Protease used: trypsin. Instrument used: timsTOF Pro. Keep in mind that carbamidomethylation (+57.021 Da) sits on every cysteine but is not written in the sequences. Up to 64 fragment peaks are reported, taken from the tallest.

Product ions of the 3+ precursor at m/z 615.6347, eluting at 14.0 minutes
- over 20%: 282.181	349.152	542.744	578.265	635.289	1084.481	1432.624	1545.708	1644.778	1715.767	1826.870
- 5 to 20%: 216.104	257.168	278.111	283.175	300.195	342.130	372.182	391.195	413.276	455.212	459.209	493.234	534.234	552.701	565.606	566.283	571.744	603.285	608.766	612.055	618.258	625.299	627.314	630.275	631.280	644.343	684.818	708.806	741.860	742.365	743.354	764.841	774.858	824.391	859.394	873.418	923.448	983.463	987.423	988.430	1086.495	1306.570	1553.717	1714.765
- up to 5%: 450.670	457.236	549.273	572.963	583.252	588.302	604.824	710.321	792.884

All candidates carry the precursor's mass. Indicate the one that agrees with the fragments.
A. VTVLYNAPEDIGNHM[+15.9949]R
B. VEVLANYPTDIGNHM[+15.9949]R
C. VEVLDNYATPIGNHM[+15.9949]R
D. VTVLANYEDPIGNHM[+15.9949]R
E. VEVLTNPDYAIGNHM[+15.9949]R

A: VTVLYNAPEDIGNHM[+15.9949]R. The b and y ions that match come to 15 for A, 5 for B, 5 for C, 12 for D and 5 for E.

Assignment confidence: 99%
Annotation: YN internal at 278.111; b3-H2O at 282.181; b3 at 300.195; PED internal at 342.130; YNA internal at 349.152; y6++ at 372.182; LYN internal at 391.195; b4 at 413.276; PEDI internal at 455.212; y3 at 459.209; y9-NH3++ at 534.234; y9++ at 542.744; y10++ at 578.265; y11-CH4SO++ at 603.285; y5 at 630.275; y11++ at 635.289; y6 at 743.354; y13-NH3++ at 764.841; y15++ at 873.418; y8 at 987.423; y8 isotope at 988.430; y9 at 1084.481; y12 at 1432.624; y13 at 1545.708; y14 at 1644.778